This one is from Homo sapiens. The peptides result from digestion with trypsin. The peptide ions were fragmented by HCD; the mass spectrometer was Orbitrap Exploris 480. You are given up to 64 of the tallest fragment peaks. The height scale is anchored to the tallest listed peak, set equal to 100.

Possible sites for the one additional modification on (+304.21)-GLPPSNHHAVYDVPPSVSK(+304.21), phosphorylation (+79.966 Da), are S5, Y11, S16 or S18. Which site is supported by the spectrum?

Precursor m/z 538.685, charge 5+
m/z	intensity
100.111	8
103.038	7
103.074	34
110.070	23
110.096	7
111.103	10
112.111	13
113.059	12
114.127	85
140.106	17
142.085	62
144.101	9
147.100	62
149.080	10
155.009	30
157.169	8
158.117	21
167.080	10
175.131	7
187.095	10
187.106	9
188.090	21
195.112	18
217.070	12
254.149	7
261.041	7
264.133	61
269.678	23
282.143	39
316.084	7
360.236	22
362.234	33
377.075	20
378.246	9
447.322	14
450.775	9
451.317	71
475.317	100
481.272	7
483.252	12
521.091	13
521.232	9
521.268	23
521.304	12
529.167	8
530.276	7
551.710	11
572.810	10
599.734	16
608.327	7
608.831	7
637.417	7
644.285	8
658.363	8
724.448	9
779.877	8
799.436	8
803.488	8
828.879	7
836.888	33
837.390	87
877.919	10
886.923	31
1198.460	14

So it is Y11: (+304.21)-GLPPSNHHAVY(+79.97)DVPPSVSK(+304.21). There is a fit between y4 at 724.448 and b12++ at 836.888 and Y11, and none between y4 at 724.448 and b12++ at 836.888 and S16. Take b8++ at 572.810 and b9++ at 608.327: this evidence fits Y11 and not S5. Y11 fits y2++ at 269.678, y4 at 724.448 and b12++ at 836.888; the alternative, S18, fails to.

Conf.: 99%
Matched peaks:
ion	m/z
imm(H)	110.070
PPS-H2O internal	264.133
y2++	269.678
PPS internal	282.143
b1	362.234
a2	447.322
y6-H2O++	450.775
y1	451.317
b2	475.317
AVY(+79.97)D internal	529.167
b8++	572.810
b9++	608.327
b9++ isotope	608.831
y3	637.417
PSNHHA internal	644.285
y4	724.448
y5-H2O	803.488
b12++	836.888